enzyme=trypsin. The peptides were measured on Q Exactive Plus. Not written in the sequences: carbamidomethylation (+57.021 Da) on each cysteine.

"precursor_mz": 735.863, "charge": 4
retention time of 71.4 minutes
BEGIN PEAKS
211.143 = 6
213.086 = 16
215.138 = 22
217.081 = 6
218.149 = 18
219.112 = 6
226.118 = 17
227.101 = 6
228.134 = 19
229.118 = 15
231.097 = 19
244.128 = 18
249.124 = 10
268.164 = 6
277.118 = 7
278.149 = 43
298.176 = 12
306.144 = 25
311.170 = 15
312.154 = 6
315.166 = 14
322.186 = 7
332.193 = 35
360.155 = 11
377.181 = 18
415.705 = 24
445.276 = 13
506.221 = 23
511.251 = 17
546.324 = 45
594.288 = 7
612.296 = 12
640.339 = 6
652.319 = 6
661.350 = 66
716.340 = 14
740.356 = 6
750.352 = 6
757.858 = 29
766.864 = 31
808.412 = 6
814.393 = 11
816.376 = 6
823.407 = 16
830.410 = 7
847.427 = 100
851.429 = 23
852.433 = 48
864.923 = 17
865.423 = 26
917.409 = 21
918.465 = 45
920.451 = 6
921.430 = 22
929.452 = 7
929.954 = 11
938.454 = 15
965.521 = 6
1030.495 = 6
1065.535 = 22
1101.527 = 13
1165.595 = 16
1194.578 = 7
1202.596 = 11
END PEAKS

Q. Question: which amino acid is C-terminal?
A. That is lysine (K).

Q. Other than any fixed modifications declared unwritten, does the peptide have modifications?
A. None to report.

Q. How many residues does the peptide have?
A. Peptide length = 26 residues.

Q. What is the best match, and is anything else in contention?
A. DKFESEGKPVNAETITEFAWDTLNAK
Assignment confidence: 0.99

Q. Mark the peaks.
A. 218.15 (y2); 332.19 (y3); 445.28 (y4); 546.32 (y5); 661.35 (y6); 847.43 (y7); 918.47 (y8); 1065.54 (y9); 1194.58 (y10); 244.13 (b2); 921.43 (b8); 716.34 (b13^2); 766.86 (b14^2); 823.41 (b15^2); 938.45 (b17^2); 315.17 (y3-17); 830.41 (y7-17); 415.71 (y7-17^2); 1202.60 (y22-17^2); 226.12 (b2-18); 227.10 (b2-17); 757.86 (b14-18^2); 814.39 (b15-18^2); 864.92 (b16-18^2); 865.42 (b16-17^2); 929.45 (b17-18^2); 213.09 (internal ET-18); 215.14 (internal TI); 217.08 (internal ES); 219.11 (internal FA); 228.13 (internal LN); 231.10 (internal ET); 249.12 (internal FE-28); 277.12 (internal FE); 311.17 (internal PVN); 511.25 (internal PVNAE); 612.30 (internal PVNAET); 929.95 (b17-18^2+i)

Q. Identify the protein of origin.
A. Citrate synthase (PHATRDRAFT_30145, B7G9P5), residues 322 to 347.

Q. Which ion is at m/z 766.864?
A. m/z 766.864 = b14^2; the first 14 residues (DKFESEGKPVNAET), charge 2+.